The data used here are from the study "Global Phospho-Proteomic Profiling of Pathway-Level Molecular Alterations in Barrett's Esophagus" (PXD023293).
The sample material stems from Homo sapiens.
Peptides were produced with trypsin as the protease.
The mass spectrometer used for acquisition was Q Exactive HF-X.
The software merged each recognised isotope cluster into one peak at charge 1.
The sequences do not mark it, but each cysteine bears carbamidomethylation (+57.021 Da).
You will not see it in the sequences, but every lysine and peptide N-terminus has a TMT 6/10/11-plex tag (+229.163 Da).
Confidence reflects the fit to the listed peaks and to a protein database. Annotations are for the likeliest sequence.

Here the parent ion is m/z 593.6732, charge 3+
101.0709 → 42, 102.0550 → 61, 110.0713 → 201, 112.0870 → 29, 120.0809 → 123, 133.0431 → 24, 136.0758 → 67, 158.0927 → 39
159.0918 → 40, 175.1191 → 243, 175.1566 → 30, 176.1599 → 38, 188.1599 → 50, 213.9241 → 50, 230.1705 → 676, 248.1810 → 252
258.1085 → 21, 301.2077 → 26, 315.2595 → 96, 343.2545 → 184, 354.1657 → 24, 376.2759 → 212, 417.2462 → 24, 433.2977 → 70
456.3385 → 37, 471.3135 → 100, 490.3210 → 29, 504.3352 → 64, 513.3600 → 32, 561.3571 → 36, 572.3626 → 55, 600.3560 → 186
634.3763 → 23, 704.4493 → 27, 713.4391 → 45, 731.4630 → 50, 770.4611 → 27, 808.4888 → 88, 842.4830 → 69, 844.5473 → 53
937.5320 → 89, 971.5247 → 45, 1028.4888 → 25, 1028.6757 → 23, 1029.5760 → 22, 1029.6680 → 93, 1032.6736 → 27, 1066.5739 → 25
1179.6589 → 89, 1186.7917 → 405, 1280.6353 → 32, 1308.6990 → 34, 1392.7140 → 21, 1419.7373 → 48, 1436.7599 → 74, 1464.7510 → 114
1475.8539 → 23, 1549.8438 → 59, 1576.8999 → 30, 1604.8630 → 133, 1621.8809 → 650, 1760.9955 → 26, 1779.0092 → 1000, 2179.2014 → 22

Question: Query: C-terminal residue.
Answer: Arginine, i.e. R.

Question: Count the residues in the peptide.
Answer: It has 10 residues.

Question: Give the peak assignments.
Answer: Q immonium (101.0709) | E immonium (102.0550) | R-NH3 immonium (112.0870) | F immonium (120.0809) | y1-NH3+ (158.0927) | y1+ (175.1191) | intact tag (230.1705) | a1+ (315.2595) | b1+ (343.2545) | b2+ (471.3135) | a3+ (572.3626) | b3+ (600.3560) | internal EFK (634.3763) | b4+ (713.4391) | y4+ (808.4888) | b5+ (842.4830) | y5+ (937.5320) | b6+ (971.5247) | y6+ (1066.5739) | y7+ (1179.6589) | y8+ (1308.6990) | y9-NH3+ (1419.7373) | y9+ (1436.7599) | b8+ (1475.8539) | parent+ (1779.0092)

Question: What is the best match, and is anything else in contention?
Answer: LQEIEEFKER (confidence 0.99)